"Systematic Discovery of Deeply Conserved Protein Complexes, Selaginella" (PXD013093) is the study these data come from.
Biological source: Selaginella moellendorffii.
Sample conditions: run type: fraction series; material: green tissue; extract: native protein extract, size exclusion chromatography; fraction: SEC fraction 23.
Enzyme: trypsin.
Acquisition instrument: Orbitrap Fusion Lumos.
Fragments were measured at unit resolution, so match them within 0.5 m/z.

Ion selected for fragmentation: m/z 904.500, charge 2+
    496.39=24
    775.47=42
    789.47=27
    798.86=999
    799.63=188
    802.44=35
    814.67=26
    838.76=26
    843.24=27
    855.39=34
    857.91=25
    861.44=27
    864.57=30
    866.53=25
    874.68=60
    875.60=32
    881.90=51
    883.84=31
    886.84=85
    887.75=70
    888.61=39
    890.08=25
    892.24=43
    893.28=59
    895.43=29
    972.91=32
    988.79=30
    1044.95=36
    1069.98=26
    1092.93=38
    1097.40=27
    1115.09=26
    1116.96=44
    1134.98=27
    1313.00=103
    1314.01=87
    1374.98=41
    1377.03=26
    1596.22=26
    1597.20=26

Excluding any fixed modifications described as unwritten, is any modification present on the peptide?
No, there is none to report.

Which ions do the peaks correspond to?
y6 775.47 | y7 +V 874.68 | y11 1313.00 | y14 +PDA 1596.22 | y14++ 798.86 | y15++ +L 855.39 | b5 496.39 | b11 1134.98 | b13 +EL 1377.03 | y7 isotope 875.60 | y11 isotope 1314.01 | y14 isotope 1597.20

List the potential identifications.
VLPDAPVELVTELAWR, confident